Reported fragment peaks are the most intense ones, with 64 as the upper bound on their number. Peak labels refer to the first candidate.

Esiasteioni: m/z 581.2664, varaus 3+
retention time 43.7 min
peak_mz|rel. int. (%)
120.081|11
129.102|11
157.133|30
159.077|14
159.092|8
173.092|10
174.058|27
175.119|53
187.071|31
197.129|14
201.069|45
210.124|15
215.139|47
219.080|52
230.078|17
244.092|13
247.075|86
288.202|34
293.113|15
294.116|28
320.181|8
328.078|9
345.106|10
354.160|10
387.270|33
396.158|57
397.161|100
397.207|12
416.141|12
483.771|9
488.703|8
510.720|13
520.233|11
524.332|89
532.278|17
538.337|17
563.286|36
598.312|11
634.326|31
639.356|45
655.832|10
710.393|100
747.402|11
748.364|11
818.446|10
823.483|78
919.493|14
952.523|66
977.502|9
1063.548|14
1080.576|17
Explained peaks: 175.119 [y1], 288.202 [y2], 387.270 [y3], 524.332 [y4], 639.356 [y5], 320.181 [y5++], 710.393 [y6], 823.483 [y7], 952.523 [y8], 1080.576 [y9], 598.312 [y10++], 748.364 [y13++], 247.075 [b2], 1063.548 [y9-NH3], 532.278 [y9-NH3++], 219.080 [a2], 159.077 [internal-DA-CO], 187.071 [internal-DA], 230.078 [internal-DN], 244.092 [internal-DQ], 345.106 [internal-DND], 416.141 [internal-DADN]
Best match: MDADNDQEIADHVLR (confidence 0.99)
Modified residues: none | Elemental formula: C70H112N22O28S | Mass error: +2.1 ppm | Share of listed intensity explained: 56% | Bond coverage: 11 of 14 | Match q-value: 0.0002

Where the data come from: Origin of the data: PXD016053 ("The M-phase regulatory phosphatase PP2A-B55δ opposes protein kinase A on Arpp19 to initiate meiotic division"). The sample comes from Xenopus laevis. The digesting enzyme was trypsin. Spectrometer: Q Exactive Plus.